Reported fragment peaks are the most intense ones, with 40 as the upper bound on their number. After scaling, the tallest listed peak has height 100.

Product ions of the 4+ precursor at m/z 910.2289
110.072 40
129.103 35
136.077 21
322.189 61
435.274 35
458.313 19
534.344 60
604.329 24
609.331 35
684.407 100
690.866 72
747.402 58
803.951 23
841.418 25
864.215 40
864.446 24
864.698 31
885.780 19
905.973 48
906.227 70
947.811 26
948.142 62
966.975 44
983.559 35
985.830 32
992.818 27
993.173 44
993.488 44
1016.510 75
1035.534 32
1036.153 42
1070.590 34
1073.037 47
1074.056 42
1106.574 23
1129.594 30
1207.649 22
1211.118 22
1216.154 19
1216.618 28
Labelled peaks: y4 458.31, y6 +PE 684.41, y9 +GEL 983.56, y10 +S 1070.59, y11 +H 1207.65, y11^2+ 604.33, y15^2+ 841.42, y17^2+ +NH 966.98, y18^2+ +V 1016.51, y19^2+ +I 1073.04, y20^2+ +L 1129.59, y21^2+ +Y 1211.12, y26^3+ 992.82, y27^3+ +K 1035.53, b3 +LAH 322.19, b4 +L 435.27, b5 +V 534.34, b11^2+ 609.33, b12^2+ +Y 690.87, b13^2+ +L 747.40, b14^2+ +I 803.95, b23^3+ 885.78, b25^3+ +GE 947.81, prec-17^4+ 905.97, immonium H 110.07, immonium Y 136.08, prec-17^4+ isotope 906.23, b25^3+ isotope 948.14
Proposed sequence: LAHLVKPEDVDYLIVNHVEMDHSGELPELVAR (99%)
Molecular formula: C162H257N43O50S
Theoretical neutral mass: 3636.8610 Da
Error: +7.0 ppm
Intensity explained: 74%
Backbone bonds with an ion: 16 of 31
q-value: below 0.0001
Protein: MBL fold metallo-hydrolase (C3Y92_04040, A0A4P6HJ40)
Residues: 63-94
Observed mass: 3636.886 Da
Order taken from the database: L1-H3, P7-D11, N16-H17, V18-D21, G24-E25, P27-E28, L29-R32

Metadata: The sample: material: cells; genotype: wild type; treatment: electron donor: ethanol; dose: 20 mM; medium: sulfate basal medium with cobalt and vitamin B12; time: mid-exponential phase. Proteins were subjected to digestion with trypsin. Instrument: Orbitrap Exploris 480, HCD.